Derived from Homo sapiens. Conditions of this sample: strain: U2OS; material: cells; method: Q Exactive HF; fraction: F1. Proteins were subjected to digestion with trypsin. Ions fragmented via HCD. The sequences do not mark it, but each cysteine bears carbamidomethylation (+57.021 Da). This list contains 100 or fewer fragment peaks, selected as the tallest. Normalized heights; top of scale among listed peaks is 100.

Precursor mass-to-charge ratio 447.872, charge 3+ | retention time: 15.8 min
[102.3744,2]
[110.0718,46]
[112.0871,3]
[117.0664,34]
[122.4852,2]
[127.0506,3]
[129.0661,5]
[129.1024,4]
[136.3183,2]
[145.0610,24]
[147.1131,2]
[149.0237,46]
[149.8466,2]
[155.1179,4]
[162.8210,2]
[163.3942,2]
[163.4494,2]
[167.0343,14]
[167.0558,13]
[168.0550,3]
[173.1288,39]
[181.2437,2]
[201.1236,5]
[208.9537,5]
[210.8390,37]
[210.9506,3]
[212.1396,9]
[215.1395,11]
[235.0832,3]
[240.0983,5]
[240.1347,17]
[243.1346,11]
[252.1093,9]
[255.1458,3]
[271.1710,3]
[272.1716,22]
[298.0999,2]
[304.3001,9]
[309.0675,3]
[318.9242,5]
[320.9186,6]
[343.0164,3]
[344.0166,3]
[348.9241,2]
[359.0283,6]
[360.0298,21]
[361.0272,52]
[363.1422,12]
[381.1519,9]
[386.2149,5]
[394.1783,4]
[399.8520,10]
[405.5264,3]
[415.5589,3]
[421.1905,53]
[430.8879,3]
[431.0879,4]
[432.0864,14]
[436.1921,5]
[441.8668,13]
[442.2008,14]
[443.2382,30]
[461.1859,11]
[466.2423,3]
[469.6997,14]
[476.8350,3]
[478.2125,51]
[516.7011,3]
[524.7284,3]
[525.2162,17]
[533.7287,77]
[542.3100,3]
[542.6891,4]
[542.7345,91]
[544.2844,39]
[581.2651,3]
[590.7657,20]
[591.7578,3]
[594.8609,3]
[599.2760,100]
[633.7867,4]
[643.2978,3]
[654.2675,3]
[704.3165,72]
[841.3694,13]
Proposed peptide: GSLENHCTGNPR
Confidence in the match: 99%
PTMs: only the fixed ones
Molecular formula: C52H84N20O20S
Bond coverage: 9 of 11
From protein: Homeodomain-interacting protein kinase 2 (HIPK2, Q9H2X6)
Position in protein: 954-965
Order taken from the database: G1-S2, P11-R12
Peaks accounted for: [(272.1716, "y2"), (386.2149, "y3"), (443.2382, "y4"), (544.2844, "y5"), (704.3165, "y6"), (841.3694, "y7"), (421.1905, "y7++"), (478.2125, "y8++"), (542.7345, "y9++"), (599.2760, "y10++"), (399.8520, "y10+++"), (145.0610, "b2"), (255.1458, "y2-NH3"), (533.7287, "y9-H2O++"), (590.7657, "y10-NH3++"), (633.7867, "y11-H2O++"), (127.0506, "b2-H2O"), (240.1347, "b3-H2O"), (117.0664, "a2"), (441.8668, "parent-H2O+++"), (173.1288, "internal SL-CO"), (201.1236, "internal SL"), (215.1395, "internal LE-CO"), (243.1346, "internal LE"), (252.1093, "internal NH"), (298.0999, "internal HC"), (363.1422, "internal ENH-H2O"), (381.1519, "internal ENH"), (110.0718, "H immonium"), (112.0871, "R-NH3 immonium"), (442.2008, "parent-H2O+++ M+1")]